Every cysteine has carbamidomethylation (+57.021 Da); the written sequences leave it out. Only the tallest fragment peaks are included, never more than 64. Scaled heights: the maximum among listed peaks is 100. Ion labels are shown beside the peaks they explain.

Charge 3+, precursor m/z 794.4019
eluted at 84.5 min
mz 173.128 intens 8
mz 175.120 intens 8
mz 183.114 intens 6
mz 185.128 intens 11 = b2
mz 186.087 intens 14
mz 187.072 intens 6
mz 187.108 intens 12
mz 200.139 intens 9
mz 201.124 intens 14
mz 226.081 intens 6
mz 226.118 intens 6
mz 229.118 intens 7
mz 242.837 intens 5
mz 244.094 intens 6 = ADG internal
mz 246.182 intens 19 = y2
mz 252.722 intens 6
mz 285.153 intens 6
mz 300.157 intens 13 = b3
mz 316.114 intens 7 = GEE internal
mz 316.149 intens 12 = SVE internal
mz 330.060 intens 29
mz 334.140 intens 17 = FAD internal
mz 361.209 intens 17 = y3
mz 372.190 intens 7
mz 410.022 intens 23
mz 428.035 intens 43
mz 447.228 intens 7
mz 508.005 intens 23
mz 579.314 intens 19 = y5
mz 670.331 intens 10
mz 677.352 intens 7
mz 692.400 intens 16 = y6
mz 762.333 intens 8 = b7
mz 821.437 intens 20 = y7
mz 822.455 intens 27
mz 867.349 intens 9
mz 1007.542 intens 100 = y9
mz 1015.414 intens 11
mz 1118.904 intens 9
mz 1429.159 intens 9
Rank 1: LADGEEFTVGQNISVELFADVK
Certainty: very likely
Chemical formula: C106H165N25O37; Error: +1.7 ppm; Intensity explained: 45%; Bond coverage: 9 of 21; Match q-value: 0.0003; Precursor neutral mass: 2380.184 Da; Order not shown by the fragments: L1-A2, G4-F7, T8-I13, S14-V15, F18-A19, V21-K22

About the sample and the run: Digestion of the proteins employed trypsin.